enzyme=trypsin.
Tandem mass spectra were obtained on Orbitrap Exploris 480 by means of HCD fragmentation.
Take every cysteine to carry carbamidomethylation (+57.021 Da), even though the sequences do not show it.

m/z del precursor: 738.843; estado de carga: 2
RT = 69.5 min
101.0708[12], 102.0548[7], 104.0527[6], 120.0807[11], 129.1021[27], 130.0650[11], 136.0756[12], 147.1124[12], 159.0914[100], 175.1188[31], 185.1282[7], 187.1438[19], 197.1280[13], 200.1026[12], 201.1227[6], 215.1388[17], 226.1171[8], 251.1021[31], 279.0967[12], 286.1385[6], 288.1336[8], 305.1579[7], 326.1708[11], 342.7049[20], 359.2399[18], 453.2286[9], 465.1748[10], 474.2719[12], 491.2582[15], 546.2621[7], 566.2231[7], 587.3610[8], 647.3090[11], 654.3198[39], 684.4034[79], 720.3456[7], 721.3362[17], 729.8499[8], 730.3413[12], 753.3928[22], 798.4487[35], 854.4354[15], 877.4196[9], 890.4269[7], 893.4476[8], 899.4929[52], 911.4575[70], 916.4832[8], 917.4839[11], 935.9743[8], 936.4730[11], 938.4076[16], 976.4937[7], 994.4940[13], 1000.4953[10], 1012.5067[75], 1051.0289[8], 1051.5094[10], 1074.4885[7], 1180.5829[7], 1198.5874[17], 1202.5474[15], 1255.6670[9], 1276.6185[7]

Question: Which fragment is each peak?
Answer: 175.1188 [y1] | 491.2582 [y4] | 654.3198 [y5] | 753.3928 [y6] | 854.4354 [y7] | 911.4575 [y8] | 1012.5067 [y9] | 1198.5874 [y10] | 279.0967 [b2] | 465.1748 [b3] | 566.2231 [b4] | 893.4476 [y8-H2O] | 994.4940 [y9-H2O] | 1180.5829 [y10-H2O] | 251.1021 [a2] | 201.1227 [int TV] | 288.1336 [int WT] | 136.0756 [immonium Y] | 159.0914 [immonium W]

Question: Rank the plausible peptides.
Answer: {"DYWTGTVYTTNR": "99%"}
Probably mixed in: ITENQMNKDQITNPLDAIR (3+, m/z 738.71): 215.1388 [b2] | 359.2399 [y3] | 684.4034 [y6] | 798.4487 [y7] | 899.4929 [y8] | 1074.4885 [b9] | 1202.5474 [b10] | 1255.6670 [y11]